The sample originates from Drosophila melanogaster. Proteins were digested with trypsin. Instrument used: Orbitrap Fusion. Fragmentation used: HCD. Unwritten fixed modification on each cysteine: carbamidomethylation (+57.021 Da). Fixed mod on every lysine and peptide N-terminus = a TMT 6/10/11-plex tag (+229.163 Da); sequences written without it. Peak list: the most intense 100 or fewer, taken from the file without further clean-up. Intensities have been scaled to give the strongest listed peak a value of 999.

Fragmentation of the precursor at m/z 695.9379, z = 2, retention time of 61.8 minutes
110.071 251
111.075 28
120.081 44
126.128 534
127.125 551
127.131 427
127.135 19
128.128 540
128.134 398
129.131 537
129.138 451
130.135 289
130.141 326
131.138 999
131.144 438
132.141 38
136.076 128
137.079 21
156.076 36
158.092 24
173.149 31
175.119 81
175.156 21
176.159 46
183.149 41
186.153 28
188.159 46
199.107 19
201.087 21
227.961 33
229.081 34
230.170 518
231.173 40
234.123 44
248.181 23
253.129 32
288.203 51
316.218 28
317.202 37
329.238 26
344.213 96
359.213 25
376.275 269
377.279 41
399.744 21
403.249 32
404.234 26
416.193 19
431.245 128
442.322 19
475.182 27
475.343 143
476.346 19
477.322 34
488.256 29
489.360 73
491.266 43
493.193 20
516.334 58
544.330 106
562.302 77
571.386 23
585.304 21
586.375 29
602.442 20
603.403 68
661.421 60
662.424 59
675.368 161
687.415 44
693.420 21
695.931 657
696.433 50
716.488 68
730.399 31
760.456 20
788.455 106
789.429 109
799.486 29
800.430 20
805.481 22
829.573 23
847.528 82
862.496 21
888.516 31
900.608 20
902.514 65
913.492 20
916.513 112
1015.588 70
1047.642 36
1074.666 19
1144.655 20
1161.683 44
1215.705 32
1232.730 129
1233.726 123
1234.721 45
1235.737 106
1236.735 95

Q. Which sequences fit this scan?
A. SSSAINILK (confident)

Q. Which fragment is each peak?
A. 126.128 (tag reporter), 127.125 (tag reporter), 127.131 (tag reporter), 127.135 (tag reporter), 128.128 (tag reporter), 128.134 (tag reporter), 129.131 (tag reporter), 129.138 (tag reporter), 130.135 (tag reporter), 130.141 (tag reporter), 131.138 (tag reporter), 131.144 (tag reporter), 132.141 (tag reporter isotope), 230.170 (tag ion), 231.173 (tag ion isotope), 317.202 (b1), 376.275 (y1), 377.279 (y1 isotope), 404.234 (b2), 489.360 (y2), 491.266 (b3), 562.302 (b4), 602.442 (y3), 716.488 (y4), 789.429 (b6), 829.573 (y5), 900.608 (y6), 902.514 (b7), 1015.588 (b8), 1074.666 (y8)

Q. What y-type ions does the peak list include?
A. y1, y2, y3, y4, y5, y6 and y8.

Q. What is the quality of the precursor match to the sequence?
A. The expected m/z is 695.9371, making the error +1.1 ppm.

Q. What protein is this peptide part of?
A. Host cell factor (Hcf, Q9V4C8), residues 657 to 665.